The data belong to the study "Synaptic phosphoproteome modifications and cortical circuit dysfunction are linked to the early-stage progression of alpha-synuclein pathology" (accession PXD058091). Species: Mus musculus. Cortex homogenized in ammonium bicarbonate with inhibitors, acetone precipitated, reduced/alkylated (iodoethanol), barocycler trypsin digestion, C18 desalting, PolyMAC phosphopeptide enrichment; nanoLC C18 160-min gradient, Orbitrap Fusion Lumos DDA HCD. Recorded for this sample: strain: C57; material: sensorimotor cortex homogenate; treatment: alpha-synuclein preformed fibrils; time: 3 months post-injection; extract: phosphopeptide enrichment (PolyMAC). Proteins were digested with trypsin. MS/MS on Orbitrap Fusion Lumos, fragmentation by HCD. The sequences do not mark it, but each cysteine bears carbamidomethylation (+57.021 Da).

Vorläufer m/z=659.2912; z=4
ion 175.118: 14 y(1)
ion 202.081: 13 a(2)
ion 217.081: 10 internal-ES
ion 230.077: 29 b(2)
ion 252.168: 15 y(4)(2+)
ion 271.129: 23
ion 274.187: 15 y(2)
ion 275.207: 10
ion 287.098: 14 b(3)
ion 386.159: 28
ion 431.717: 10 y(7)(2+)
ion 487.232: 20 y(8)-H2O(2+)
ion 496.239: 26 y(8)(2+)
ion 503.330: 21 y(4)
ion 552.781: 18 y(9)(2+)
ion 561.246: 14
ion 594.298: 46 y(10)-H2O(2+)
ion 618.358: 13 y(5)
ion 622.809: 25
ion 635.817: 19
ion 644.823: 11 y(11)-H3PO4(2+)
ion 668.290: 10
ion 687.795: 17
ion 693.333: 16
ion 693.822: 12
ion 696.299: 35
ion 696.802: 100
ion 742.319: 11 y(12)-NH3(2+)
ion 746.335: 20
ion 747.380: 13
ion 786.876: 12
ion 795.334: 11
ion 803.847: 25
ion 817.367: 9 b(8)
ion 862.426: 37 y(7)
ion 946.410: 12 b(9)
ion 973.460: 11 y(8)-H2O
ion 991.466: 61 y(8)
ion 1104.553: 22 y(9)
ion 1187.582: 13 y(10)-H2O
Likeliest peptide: NDGVKESSESTNT(ph)TIEDEDTKVR
Conf.: uncertain
Other possibilities: NDGVKESSESTNTT(ph)IEDEDTKVR, outside chance; NDGVKESSES(ph)TNTTIEDEDTKVR, outside chance; NDGVKESSEST(ph)NTTIEDEDTKVR, outside chance
The site of the modification is ambiguous.